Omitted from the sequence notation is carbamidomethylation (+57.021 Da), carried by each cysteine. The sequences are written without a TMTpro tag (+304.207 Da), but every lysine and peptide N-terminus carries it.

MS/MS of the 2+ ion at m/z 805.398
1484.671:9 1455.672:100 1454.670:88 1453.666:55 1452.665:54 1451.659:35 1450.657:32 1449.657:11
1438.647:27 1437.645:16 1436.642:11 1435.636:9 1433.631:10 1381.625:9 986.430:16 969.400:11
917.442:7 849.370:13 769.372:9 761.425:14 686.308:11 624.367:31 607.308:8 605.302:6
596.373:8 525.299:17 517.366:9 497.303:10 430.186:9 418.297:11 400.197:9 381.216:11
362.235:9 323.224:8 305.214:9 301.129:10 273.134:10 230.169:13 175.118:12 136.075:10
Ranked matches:
#1 GYVHYFFGCR | almost certain, 99%
Molecular formula: C70[13C]7H105N17[15N]2O17S
Calculated mass: 1608.7832 Da
Share of listed intensity explained: 24%
Cleavages seen: 6 of 9
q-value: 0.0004
Species: Homo sapiens
Observed mass: 1608.781 Da
Assignments: Imm-Y (136.075), y1 (175.118), tag ion (305.214), b1 (362.235), int(YVH) (400.197), a2 (497.303), b2 (525.299), a3 (596.373), b3 (624.367), y5 (686.308), b4 (761.425), y6 (849.370), y7-NH3 (969.400), y7 (986.430)

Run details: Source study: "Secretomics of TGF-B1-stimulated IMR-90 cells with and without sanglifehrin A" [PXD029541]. The sample under study is from Homo sapiens. Recorded for this sample: strain: IMR-90; material: lung fibroblast culture supernatant (secretome); method: TMT multiplexed, Orbitrap Fusion Lumos; extract: tryptic peptides. Cleaved with trypsin.